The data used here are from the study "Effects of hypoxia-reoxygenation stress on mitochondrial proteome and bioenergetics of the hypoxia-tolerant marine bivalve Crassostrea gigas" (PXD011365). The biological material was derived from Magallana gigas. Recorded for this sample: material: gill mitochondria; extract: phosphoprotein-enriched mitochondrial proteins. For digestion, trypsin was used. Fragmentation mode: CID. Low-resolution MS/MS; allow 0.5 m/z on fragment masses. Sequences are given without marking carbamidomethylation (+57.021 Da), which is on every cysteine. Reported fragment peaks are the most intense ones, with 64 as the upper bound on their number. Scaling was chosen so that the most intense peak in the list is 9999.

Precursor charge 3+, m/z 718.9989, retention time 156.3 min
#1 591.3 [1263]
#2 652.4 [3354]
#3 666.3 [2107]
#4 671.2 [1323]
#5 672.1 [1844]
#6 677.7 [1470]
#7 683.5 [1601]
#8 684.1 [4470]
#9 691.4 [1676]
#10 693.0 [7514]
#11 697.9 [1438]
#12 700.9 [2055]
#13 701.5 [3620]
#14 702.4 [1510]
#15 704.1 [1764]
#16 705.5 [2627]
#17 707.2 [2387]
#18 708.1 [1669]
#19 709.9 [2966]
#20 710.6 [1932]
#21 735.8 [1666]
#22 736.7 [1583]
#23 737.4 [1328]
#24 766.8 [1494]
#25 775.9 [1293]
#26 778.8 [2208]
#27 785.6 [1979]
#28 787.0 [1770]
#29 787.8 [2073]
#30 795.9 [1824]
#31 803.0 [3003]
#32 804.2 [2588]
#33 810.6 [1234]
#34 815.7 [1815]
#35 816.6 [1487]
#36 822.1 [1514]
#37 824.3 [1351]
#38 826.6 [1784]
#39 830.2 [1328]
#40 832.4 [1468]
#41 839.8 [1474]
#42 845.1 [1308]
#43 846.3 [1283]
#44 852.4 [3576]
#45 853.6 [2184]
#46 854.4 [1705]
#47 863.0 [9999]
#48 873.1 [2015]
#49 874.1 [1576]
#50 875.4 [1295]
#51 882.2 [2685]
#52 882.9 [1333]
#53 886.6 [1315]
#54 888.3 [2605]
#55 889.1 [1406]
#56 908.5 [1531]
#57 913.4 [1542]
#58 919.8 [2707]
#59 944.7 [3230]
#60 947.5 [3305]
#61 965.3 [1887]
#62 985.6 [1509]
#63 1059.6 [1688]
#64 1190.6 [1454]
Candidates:
1) DAMLPLGDVFMIDADSAMDK, probability 90%
Modified residues: none | Formula: C92H147N21O32S3 | Monoisotopic mass: 2153.9683 Da | Precursor error: +3.0 ppm | Explained intensity: 30% | Order not fixed by the main ion series: D1-M3, P5-D8, V9-F10, S16-A17, D19-K20
Peak annotations: y16^2+ at 863.0; y8 at 852.4; b12^2+ at 652.4; b18^2+ at 947.5; b15^2+ at 803.0; b13^2+ at 709.9; y17^2+ at 919.8; b17^2+ at 882.2; y6 at 666.3; y9 at 965.3; y12^2+ at 672.1; b10 at 1059.6; b11 at 1190.6; y7 at 737.4